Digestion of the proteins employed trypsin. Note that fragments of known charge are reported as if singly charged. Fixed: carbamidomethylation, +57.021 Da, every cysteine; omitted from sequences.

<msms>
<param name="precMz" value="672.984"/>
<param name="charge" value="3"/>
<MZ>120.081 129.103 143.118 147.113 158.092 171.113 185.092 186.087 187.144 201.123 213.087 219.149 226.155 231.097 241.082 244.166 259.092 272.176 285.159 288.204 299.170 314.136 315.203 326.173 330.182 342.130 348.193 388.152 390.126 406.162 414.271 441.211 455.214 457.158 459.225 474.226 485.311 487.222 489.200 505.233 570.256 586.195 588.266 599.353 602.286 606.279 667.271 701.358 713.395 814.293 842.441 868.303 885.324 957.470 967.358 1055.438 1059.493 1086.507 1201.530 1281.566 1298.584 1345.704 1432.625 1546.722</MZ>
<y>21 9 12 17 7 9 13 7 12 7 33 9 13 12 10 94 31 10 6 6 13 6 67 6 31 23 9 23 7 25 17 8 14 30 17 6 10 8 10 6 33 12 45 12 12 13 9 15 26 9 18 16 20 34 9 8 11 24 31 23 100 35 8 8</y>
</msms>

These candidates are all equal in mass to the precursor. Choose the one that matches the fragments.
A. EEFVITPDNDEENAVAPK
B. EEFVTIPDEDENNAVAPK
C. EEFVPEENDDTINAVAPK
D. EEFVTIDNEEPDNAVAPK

B
Matching the b and y ions to the spectrum gives 12 for A, 16 for B, 10 for C and 11 for D.

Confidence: 0.99
Explained peaks: [(120.081, "immonium F"), (129.103, "y1-H2O"), (143.118, "int(AV-CO)"), (147.113, "y1"), (158.092, "int(NA-CO)"), (171.113, "int(AV)"), (185.092, "int(PD-CO)"), (186.087, "int(NA)"), (201.123, "int(VT)"), (213.087, "int(PD)"), (226.155, "y2-H2O"), (231.097, "a2"), (241.082, "b2-H2O"), (244.166, "y2"), (259.092, "b2"), (315.203, "y3"), (326.173, "int(IPD)"), (330.182, "int(FVT-H2O)"), (342.130, "int(PDE)"), (348.193, "int(FVT)"), (388.152, "b3-H2O"), (406.162, "b3"), (414.271, "y4"), (455.214, "int(IPDE)"), (457.158, "int(PDED)"), (485.311, "y5"), (487.222, "b4-H2O"), (505.233, "b4"), (588.266, "b5-H2O"), (599.353, "y6"), (606.279, "b5"), (701.358, "b6-H2O"), (713.395, "y7"), (842.441, "y8"), (957.470, "y9"), (1086.507, "y10"), (1201.530, "y11"), (1281.566, "y12-NH3"), (1298.584, "y12")]